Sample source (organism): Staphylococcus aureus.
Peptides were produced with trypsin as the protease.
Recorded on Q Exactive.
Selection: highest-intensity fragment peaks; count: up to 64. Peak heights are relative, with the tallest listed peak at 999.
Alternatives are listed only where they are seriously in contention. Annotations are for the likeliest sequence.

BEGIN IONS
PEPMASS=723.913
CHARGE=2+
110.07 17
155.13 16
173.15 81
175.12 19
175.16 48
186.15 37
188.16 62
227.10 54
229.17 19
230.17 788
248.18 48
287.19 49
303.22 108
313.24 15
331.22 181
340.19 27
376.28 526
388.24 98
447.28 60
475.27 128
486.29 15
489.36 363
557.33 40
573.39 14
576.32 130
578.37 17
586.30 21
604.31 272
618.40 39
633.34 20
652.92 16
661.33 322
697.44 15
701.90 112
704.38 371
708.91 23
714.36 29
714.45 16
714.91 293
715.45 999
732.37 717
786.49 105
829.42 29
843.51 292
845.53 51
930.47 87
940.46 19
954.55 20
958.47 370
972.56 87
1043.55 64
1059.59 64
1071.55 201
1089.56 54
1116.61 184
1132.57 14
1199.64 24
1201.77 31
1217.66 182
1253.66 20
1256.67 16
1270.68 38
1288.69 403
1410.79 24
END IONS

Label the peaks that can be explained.
227.10  int PE
230.17  whole tag
303.22  a1
331.22  b1
340.19  int PEI
376.28  y1
388.24  b2
447.28  a3
475.27  b3
489.36  y2
576.32  a4
586.30  b4-H2O
604.31  b4
618.40  y3
633.34  a5
661.33  b5
697.44  y4-H2O
704.38  a6
714.36  b6-H2O
714.91  precursor-H2O++
715.45  y4
732.37  b6
786.49  y5
829.42  b7
843.51  y6
930.47  a8
940.46  b8-H2O
954.55  y7-H2O
958.47  b8
972.56  y7
1043.55  a9
1059.59  y8
1071.55  b9
1116.61  y9

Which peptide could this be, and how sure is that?
- [TMT6plex]-TGSEGAPEIK[TMT6plex] (very strong)

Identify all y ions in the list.
y1, y2, y3, y4, y5, y6, y7, y8 and y9.